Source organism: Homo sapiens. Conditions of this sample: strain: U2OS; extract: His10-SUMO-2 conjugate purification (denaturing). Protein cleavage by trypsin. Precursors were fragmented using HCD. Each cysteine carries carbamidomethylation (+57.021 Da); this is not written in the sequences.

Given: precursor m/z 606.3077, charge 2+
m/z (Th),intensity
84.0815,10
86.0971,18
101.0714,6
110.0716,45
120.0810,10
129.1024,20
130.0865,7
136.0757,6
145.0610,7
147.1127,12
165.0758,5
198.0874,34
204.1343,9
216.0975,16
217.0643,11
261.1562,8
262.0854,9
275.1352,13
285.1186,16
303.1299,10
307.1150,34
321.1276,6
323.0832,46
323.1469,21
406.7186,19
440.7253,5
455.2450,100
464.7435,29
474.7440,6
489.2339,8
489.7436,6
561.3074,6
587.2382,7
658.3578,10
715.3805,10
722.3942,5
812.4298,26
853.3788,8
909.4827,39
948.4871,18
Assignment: (+43.01)-TASPPGPPPYGK, probability 99%
Error: +2.2 ppm
Organism: Homo sapiens
Neutral mass: 1210.601 Da
Identified fragments:
m/z 84.08: K-NH3 immonium
m/z 129.10: y1-H2O
m/z 130.09: y1-NH3
m/z 136.08: Y immonium
m/z 145.06: b1
m/z 147.11: y1
m/z 198.09: b2-H2O
m/z 204.13: y2
m/z 216.10: b2
m/z 275.14: a3
m/z 285.12: b3-H2O
m/z 303.13: b3
m/z 406.72: y8²⁺
m/z 455.25: y9²⁺
m/z 561.31: y5
m/z 658.36: y6
m/z 715.38: y7
m/z 812.43: y8
m/z 909.48: y9